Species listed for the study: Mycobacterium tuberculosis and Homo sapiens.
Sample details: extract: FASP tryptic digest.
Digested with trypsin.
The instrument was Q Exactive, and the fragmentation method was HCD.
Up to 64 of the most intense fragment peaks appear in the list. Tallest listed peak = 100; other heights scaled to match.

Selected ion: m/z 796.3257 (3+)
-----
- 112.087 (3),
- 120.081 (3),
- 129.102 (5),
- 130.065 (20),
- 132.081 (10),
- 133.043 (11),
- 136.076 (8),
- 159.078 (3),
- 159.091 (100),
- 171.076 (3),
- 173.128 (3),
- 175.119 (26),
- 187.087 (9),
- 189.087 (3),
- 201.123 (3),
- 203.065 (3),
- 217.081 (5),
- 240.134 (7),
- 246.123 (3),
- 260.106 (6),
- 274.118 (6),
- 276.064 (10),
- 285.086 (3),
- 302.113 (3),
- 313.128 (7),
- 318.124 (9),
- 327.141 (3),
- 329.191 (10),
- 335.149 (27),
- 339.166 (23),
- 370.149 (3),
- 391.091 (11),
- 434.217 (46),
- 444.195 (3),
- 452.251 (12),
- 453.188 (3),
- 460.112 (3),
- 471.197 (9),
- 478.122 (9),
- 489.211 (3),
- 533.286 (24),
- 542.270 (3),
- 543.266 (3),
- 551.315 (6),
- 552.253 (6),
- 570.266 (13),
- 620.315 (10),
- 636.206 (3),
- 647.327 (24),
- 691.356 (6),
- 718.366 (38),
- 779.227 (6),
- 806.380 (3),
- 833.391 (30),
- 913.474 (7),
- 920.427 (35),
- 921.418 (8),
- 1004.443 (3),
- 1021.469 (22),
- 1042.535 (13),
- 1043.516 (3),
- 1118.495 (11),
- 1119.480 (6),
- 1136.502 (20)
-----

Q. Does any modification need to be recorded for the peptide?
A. Yes. Modification entry: carbamidomethylation on C7 and carbamidomethylation on C20.

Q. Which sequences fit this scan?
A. GSWGTVC[Carbamidomethyl]DDSWDTSDANVVC[Carbamidomethyl]R (0.99)

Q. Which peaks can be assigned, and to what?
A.
y1: 175.119
y2: 335.149
y3: 434.217
y4: 533.286
y5: 647.327
y6: 718.366
y7: 833.391
y8: 920.427
y9: 1021.469
y10: 1136.502
b5: 489.211
y2-NH3: 318.124
y9-NH3: 1004.443
y10-H2O: 1118.495
y10-NH3: 1119.480
b3-H2O: 313.128
b4-H2O: 370.149
b5-H2O: 471.197
b6-H2O: 570.266
int. GT: 159.078
int. TS-H2O: 171.076
int. TV-CO: 173.128
int. TS: 189.087
int. TV: 201.123
int. DS: 203.065
int. DT: 217.081
int. SW-CO: 246.123
int. VC[Carbamidomethyl]: 260.106
int. SW: 274.118
int. C[Carbamidomethyl]D: 276.064
int. WD: 302.113
int. C[Carbamidomethyl]DD: 391.091
int. C[Carbamidomethyl]DDS: 478.122
R-NH3 immonium: 112.087
C(cam) immonium: 133.043
W immonium: 159.091

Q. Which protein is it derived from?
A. Scavenger receptor cysteine-rich domain-containing protein DMBT1 (DMBT1, Q9UGM3, Homo sapiens), residues 382 to 402.

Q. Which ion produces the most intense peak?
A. The signal at m/z 159.091 is annotated W immonium: the immonium ion of tryptophan.